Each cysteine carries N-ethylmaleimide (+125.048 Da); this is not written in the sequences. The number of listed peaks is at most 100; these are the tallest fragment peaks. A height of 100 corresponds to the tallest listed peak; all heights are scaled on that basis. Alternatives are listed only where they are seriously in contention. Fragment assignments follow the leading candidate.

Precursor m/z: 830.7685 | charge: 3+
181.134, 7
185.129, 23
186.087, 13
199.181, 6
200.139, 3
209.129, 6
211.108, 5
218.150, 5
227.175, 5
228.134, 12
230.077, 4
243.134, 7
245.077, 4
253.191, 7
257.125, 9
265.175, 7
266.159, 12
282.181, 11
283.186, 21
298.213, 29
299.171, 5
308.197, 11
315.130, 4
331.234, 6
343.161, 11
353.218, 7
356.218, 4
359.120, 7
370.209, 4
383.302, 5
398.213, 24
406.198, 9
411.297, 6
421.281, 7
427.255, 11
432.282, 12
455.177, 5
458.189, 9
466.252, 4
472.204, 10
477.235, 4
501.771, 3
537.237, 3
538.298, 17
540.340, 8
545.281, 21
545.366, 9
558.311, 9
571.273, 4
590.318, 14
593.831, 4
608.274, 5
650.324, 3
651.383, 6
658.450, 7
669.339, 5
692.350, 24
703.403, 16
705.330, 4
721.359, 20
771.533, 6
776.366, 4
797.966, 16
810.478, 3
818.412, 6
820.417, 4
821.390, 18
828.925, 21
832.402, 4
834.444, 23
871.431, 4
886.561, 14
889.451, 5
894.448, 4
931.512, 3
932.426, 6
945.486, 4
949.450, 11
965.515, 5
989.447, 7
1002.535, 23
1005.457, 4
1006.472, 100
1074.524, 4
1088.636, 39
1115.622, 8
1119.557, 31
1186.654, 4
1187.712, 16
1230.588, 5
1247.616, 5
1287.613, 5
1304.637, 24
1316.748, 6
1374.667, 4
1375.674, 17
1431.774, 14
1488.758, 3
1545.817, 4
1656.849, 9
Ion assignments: 1006.472 is y8, 1119.557 is y9, 298.213 is b3, 692.350 is y5, 1304.637 is y11, 398.213 is y3, 834.444 is b7, 185.129 is b2, 1002.535 is b9, 283.186 is y2, 545.281 is y4, 828.925 is y15 2+, 821.390 is y6, 1375.674 is y12, 538.298 is int(PALAGQ), 703.403 is b6, 186.087 is int(GQ), 266.159 is y2-NH3, 427.255 is int(AIIE), 949.450 is y7, 282.181 is int(PAL), 257.125 is int(AGQ), 406.198 is int(IEY), 1656.849 is y15, 1115.622 is b10, 540.340 is b5, 353.218 is int(PALA), 989.447 is y8-NH3, 243.134 is int(IE), 265.175 is y2-H2O, 411.297 is b4, 932.426 is y7-NH3, 199.181 is int(II-CO), 383.302 is a4, 299.171 is int(GQL), 227.175 is int(II), 1287.613 is y11-NH3, 1230.588 is y10-NH3, 1247.616 is y10, 370.209 is int(LAGQ), 820.417 is y15-NH3 2+, 356.218 is int(IIE), 894.448 is y16 2+, 1186.654 is b11, 315.130 is int(GQE), 1488.758 is y13, 537.237 is int(IEYM)
Candidate peptides:
- LAIIEYMPALAGQLGQEFFDQK(+8.01), 99%
Backbone bonds with an ion: 18 of 21
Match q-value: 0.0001
Protein: Serine/threonine-protein phosphatase PP2A 65 kDa regulatory subunit (Pp2A-29B, P36179)
Organism: Drosophila melanogaster
Residues whose order the peaks leave open: L1-A2, P8-A9, Q21-K22

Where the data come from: The sample derives from Drosophila melanogaster. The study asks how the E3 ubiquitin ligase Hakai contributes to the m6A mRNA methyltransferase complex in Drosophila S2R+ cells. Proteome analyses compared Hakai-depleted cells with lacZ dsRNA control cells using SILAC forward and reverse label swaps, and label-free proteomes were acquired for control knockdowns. Sample conditions: strain: S2R+; material: cells; silac mix: Hakai knockdown (heavy) vs lacZ control knockdown (light), forward. Proteins were subjected to digestion with trypsin. The fragmentation method was HCD, and the measurements were made on Q Exactive Plus.